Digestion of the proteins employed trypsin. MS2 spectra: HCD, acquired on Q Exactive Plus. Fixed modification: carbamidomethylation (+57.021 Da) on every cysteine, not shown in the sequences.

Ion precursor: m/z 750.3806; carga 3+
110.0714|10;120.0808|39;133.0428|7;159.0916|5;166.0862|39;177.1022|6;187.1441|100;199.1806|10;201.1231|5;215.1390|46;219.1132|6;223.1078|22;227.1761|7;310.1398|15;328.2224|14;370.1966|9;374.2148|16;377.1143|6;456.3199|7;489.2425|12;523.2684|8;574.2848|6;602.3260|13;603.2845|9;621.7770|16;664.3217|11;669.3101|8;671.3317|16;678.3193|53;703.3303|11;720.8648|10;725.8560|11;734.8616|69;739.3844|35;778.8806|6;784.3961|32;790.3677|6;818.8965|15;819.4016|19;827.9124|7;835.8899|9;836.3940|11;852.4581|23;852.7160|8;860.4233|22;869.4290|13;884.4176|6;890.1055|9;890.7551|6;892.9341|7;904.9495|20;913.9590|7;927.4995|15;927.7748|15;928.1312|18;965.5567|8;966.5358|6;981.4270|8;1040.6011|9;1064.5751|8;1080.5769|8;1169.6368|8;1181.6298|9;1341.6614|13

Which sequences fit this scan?
ELHWHPQCPGLLVSTALSGF
Confidence: 0.99
Other possibilities: none

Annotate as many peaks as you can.
y1 (166.09), y2 (223.11), y3 (310.14), b5 (703.33), b10++ (621.78), b11++ (678.32), b12++ (734.86), b13++ (784.40), b14++ (827.91), b16++ (913.96), b11-H2O++ (669.31), b12-H2O++ (725.86), b14-NH3++ (819.40), b15-H2O++ (869.43), b16-H2O++ (904.95), a2 (215.14), int LL-CO (199.18), int LS (201.12), int LL (227.18), int LHWH (574.28), imm(H) (110.07), imm(F) (120.08), imm(C(cam)) (133.04), imm(W) (159.09)

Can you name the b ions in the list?
b5, b10, b11, b12, b13, b14 and b16.

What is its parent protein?
Glutamate-rich WD repeat-containing protein 1 (GRWD1, Q9BQ67), residues 419 to 438.

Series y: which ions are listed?
y1, y2 and y3.

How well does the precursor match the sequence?
The calculated m/z comes out at 750.3772, for an error of +4.5 ppm.